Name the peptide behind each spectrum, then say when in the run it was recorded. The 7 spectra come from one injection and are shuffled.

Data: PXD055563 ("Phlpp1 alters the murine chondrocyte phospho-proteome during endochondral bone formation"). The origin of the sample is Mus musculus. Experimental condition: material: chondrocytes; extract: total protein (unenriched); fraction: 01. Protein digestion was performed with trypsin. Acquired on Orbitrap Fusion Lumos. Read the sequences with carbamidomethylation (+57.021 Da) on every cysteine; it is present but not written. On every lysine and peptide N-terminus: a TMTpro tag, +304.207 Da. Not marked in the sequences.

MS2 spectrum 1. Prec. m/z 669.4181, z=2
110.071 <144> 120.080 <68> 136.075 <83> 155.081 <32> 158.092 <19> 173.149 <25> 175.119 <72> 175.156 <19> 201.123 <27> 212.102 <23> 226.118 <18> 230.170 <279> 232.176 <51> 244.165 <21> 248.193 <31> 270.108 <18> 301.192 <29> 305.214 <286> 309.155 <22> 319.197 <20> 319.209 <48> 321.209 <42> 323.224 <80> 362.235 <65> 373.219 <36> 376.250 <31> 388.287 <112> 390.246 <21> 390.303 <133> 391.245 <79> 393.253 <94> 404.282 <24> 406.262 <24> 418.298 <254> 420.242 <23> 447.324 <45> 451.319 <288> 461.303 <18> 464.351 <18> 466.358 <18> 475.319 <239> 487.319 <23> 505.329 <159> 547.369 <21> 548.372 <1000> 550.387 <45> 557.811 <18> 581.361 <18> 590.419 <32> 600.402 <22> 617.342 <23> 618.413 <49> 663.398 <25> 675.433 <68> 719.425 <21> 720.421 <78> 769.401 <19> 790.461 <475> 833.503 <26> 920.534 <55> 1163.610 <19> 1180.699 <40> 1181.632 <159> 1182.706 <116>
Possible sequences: {"LSLGDPK": "99%"}
Ion assignments: 548.372 -> y2 | 790.461 -> b5 | 451.319 -> y1 | 305.214 -> tag ion | 418.298 -> b1 | 505.329 -> b2 | 390.303 -> a1 | 720.421 -> y4 | 675.433 -> b4 | 920.534 -> y6 | 618.413 -> b3 | 590.419 -> a3 | 201.123 -> internal SL | 833.503 -> y5 | 663.398 -> y3 | 487.319 -> b2-H2O | 600.402 -> b3-H2O | 270.108 -> internal GDP
Retention time: 74.6 min

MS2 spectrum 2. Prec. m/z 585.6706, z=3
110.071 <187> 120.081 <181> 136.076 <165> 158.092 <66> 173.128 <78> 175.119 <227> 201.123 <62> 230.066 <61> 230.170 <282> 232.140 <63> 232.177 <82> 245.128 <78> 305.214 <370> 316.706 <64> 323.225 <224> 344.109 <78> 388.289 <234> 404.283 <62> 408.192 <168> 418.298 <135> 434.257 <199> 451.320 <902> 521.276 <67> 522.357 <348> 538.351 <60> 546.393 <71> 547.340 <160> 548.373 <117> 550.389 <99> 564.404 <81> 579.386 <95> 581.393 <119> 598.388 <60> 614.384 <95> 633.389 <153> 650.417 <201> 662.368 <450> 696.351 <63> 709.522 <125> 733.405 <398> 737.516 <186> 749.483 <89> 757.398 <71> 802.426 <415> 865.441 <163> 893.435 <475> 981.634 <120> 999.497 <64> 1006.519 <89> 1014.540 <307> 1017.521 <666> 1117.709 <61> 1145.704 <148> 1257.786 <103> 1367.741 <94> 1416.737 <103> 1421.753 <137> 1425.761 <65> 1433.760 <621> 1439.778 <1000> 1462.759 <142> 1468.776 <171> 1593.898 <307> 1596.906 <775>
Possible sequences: {"EIDACIVQAK": "99%"}
Ion assignments: 451.320 -> y1 | 893.435 -> b5 | 662.368 -> b3 | 733.405 -> b4 | 305.214 -> tag ion | 522.357 -> y2 | 650.417 -> y3 | 434.257 -> b1 | 865.441 -> a5 | 547.340 -> b2 | 633.389 -> y3-NH3 | 1006.519 -> b6 | 749.483 -> y4
Retention time: 77.9 min

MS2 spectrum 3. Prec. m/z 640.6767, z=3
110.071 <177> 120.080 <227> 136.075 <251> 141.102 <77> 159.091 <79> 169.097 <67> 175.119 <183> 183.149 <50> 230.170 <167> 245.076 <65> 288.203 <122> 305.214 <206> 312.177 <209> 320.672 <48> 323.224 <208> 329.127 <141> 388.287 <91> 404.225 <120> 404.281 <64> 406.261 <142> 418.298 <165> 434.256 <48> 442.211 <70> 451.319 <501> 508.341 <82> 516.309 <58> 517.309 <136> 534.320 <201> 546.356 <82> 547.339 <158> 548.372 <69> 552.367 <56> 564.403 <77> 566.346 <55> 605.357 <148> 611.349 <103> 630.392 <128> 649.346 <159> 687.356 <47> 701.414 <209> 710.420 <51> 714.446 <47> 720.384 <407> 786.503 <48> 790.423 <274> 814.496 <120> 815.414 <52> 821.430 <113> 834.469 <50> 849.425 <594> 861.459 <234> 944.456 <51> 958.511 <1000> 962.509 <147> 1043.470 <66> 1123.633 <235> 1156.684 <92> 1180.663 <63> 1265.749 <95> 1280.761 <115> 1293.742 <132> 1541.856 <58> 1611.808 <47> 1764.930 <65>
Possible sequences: {"TQADELPACLLSAAR": "99%"}
Ion assignments: 958.511 -> y9 | 849.425 -> b5 | 720.384 -> b4 | 790.423 -> y7 | 861.459 -> y8 | 305.214 -> tag ion | 534.320 -> b2 | 175.119 -> y1 | 605.357 -> b3 | 962.509 -> b6 | 406.261 -> b1 | 329.127 -> internal PAC | 517.309 -> y5 | 630.392 -> y6 | 404.225 -> y4 | 821.430 -> a5 | 141.102 -> internal PA-CO | 442.211 -> internal LPAC | 169.097 -> internal PA | 245.076 -> internal DE | 516.309 -> b2-H2O
Retention time: 97.4 min

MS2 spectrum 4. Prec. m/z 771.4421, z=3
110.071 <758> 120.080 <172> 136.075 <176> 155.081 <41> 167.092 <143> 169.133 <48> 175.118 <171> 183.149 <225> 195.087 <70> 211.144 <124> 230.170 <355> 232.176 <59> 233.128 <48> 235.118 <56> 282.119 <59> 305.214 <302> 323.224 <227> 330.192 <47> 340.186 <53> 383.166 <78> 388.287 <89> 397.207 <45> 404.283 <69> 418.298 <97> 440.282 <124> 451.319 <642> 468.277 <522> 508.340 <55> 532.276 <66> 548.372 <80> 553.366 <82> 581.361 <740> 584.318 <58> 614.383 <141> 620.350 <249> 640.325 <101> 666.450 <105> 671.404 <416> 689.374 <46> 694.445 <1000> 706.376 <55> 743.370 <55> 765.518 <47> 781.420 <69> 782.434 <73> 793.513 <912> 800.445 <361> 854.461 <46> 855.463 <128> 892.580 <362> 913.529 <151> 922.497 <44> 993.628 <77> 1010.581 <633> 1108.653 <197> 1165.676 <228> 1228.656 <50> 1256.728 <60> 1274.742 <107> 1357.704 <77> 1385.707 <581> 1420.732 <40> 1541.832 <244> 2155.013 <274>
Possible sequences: {"YLIVVTDGHPLEGYK": "99%"}
Ion assignments: 694.445 -> b3 | 793.513 -> b4 | 110.071 -> Imm-H | 581.361 -> b2 | 451.319 -> y1 | 1010.581 -> y6 | 468.277 -> b1 | 671.404 -> y3 | 892.580 -> b5 | 800.445 -> y4 | 305.214 -> tag ion | 1165.676 -> b8 | 183.149 -> internal PL-CO | 1108.653 -> b7 | 136.075 -> Imm-Y | 913.529 -> y5 | 167.092 -> internal GH-CO | 614.383 -> y2 | 440.282 -> a1 | 211.144 -> internal PL | 666.450 -> a3 | 553.366 -> a2 | 993.628 -> b6 | 782.434 -> y4-H2O | 195.087 -> internal GH | 235.118 -> internal HP | 340.186 -> internal PLE | 765.518 -> a4 | 397.207 -> internal PLEG | 922.497 -> b14-H2O++ | 1420.732 -> y10
Retention time: 96.8 min

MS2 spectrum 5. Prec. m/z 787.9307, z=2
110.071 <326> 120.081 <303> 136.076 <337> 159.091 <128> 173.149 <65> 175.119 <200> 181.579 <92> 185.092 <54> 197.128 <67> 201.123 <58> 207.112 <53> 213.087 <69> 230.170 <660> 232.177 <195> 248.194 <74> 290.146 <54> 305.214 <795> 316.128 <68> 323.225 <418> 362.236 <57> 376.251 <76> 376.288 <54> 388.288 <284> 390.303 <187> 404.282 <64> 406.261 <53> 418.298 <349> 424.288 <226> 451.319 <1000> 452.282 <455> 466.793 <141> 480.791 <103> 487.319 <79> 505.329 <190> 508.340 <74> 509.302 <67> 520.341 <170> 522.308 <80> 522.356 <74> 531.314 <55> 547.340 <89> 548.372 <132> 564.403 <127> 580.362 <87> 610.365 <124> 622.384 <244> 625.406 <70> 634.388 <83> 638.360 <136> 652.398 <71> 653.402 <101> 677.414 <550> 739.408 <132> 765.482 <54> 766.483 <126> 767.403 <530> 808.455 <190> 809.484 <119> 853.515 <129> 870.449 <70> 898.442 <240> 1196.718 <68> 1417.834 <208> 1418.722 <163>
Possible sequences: {"FWEMPEK": "99%"}
Ion assignments: 451.319 -> y1 | 305.214 -> tag ion | 677.414 -> y3 | 767.403 -> b3 | 452.282 -> b1 | 120.081 -> Imm-F | 898.442 -> b4 | 424.288 -> a1 | 808.455 -> y4 | 638.360 -> b2 | 739.408 -> a3 | 159.091 -> Imm-W | 610.365 -> a2 | 580.362 -> y2 | 870.449 -> a4
Retention time: 96.8 min

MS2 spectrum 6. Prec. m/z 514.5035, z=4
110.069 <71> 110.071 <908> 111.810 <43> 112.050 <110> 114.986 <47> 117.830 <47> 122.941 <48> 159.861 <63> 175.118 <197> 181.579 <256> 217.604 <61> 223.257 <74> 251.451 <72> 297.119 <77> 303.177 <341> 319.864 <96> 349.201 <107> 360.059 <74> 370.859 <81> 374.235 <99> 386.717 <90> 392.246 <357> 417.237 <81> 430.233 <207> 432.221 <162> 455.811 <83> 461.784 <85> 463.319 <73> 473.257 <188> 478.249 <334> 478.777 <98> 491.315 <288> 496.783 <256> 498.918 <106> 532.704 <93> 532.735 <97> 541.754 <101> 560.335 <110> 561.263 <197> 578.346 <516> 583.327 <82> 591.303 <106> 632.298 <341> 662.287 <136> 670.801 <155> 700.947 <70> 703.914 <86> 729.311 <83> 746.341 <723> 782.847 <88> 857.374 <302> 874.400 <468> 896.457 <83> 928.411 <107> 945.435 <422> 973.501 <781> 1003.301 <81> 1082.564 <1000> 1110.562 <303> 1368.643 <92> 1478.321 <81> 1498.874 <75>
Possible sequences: {"SVSHGSNHAQNAEEQR": "99%"}
Ion assignments: 1082.564 -> a8 | 110.071 -> Imm-H | 973.501 -> b7 | 746.341 -> y6 | 578.346 -> b3 | 874.400 -> y7 | 945.435 -> y8 | 392.246 -> b1 | 303.177 -> y2 | 632.298 -> y5 | 478.249 -> b7-H2O++ | 1110.562 -> b8 | 857.374 -> y7-NH3 | 491.315 -> b2 | 430.233 -> b6++ | 175.118 -> y1 | 561.263 -> y4 | 432.221 -> y3 | 670.801 -> y12++ | 662.287 -> y12-NH3++ | 560.335 -> b3-H2O | 349.201 -> b4-H2O++ | 928.411 -> y8-NH3 | 591.303 -> b9++ | 498.918 -> b12+++ | 541.754 -> y9++ | 386.717 -> b5++ | 782.847 -> y14++ | 729.311 -> y6-NH3 | 370.859 -> b8+++ | 463.319 -> a2
Retention time: 14.0 min

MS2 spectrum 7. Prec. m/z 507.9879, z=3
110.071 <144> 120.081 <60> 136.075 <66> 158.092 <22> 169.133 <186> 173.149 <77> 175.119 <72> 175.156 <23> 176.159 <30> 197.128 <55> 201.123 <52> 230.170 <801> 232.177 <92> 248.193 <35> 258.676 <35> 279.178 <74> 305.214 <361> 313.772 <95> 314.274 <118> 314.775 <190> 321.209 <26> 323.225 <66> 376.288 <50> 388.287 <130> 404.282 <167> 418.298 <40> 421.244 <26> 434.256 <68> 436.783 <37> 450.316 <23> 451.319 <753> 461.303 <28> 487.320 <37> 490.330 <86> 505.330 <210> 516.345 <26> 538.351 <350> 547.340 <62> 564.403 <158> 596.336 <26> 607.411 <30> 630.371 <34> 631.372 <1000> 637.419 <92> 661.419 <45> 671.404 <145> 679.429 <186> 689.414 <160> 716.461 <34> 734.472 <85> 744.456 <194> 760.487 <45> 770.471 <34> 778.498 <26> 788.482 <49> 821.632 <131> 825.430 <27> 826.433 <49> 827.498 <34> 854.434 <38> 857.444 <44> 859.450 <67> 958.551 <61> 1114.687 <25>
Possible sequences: {"VTPSVPVSK": "99%"}
Ion assignments: 451.319 -> y1 | 305.214 -> tag ion | 538.351 -> y2 | 505.330 -> b2 | 404.282 -> b1 | 689.414 -> b4 | 671.404 -> b4-H2O | 637.419 -> y3 | 734.472 -> y4 | 376.288 -> a1 | 788.482 -> b5 | 760.487 -> a5 | 661.419 -> a4 | 487.320 -> b2-H2O | 716.461 -> y4-H2O | 770.471 -> b5-H2O
Retention time: 69.2 min